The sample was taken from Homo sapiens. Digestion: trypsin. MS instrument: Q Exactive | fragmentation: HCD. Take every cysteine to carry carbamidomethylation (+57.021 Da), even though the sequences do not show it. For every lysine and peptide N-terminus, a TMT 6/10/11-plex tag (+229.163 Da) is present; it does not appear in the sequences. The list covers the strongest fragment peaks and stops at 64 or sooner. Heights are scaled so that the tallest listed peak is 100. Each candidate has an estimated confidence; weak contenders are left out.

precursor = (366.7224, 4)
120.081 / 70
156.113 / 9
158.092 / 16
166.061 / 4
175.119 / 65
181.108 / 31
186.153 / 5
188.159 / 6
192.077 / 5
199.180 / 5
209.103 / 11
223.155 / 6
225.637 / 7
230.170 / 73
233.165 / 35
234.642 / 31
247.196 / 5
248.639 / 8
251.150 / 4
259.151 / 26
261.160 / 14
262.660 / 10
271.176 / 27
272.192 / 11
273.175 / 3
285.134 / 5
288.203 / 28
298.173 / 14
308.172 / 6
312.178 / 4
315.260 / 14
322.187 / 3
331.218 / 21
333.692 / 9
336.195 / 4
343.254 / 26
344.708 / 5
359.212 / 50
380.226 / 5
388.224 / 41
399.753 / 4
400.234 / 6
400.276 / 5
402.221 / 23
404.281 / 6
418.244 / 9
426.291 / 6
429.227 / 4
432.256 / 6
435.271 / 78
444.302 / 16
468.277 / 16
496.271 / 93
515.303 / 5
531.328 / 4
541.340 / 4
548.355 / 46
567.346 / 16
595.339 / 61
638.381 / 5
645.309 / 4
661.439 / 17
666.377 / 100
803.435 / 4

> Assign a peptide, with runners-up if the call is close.
EHVAHLLFLR - high

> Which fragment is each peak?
{"b_4": 666.377, "b_2": 496.271, "y_3": 435.271, "whole tag": 230.170, "immonium F": 120.081, "y_1": 175.119, "b_3": 595.339, "b_1": 359.212, "y_4": 548.355, "int. LF-CO": 233.165, "int. AH-CO": 181.108, "y_2": 288.203, "y_2-NH3": 271.176, "b_5 2+": 402.221, "y_5": 661.439, "a_3": 567.346, "a_2": 468.277, "y_1-NH3": 158.092, "b_3 2+": 298.173, "int. LF": 261.160, "int. AH": 209.103, "y_3-NH3": 418.244, "b_4 2+": 333.692, "b_2 2+": 248.639, "int. HL-CO": 223.155, "int. HVA": 308.172, "a_4": 638.381, "b_7 2+": 515.303, "int. HL": 251.150, "y_4-NH3": 531.328, "y_6 2+": 399.753, "b_5": 803.435, "int. AHL": 322.187}

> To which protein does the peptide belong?
Alpha-1-acid glycoprotein 2 (ORM2, P19652), residues 114 to 123.

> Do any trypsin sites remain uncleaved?
Zero.

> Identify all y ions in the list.
y1, y2, y3, y4, y5 and y6.